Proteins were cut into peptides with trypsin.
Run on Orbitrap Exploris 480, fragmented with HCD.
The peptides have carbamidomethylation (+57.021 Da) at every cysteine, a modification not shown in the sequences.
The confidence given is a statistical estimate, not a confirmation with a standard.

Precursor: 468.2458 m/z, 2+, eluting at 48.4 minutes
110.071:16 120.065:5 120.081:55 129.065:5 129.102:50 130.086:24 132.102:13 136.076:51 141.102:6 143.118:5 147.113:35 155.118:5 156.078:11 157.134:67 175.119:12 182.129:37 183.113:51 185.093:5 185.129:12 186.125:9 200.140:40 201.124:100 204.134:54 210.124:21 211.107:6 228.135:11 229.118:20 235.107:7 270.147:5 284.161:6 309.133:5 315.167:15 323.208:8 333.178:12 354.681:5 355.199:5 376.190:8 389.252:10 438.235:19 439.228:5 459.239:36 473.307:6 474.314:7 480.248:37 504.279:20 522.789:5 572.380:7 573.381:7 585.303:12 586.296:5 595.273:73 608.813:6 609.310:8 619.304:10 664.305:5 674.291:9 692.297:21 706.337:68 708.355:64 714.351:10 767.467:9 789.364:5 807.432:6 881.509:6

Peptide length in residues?
It has 8 residues.

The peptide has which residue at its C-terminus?
Lysine, K.

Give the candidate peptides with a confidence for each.
QVIDFEGK
Chance of being right: 0.99

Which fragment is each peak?
120.081: F immonium, 129.102: y1-H2O, 130.086: y1-NH3, 147.113: y1, 186.125: y2-H2O, 200.140: a2, 201.124: internal ID-CO, 204.134: y2, 210.124: b2-H2O, 211.107: b2-NH3, 228.135: b2, 229.118: internal ID, 315.167: y3-H2O, 323.208: b3-H2O, 333.178: y3, 354.681: y6 2+, 376.190: internal IDF, 438.235: b4-H2O, 459.239: precursor-H2O 2+, 480.248: y4, 585.303: b5-H2O, 586.296: b5-NH3, 595.273: y5, 708.355: y6, 714.351: b6-H2O, 807.432: y7

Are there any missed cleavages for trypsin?
No, none.

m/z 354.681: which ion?
For m/z 354.681, the assignment is y6 2+: the last 6 residues (IDFEGK), charge 2+.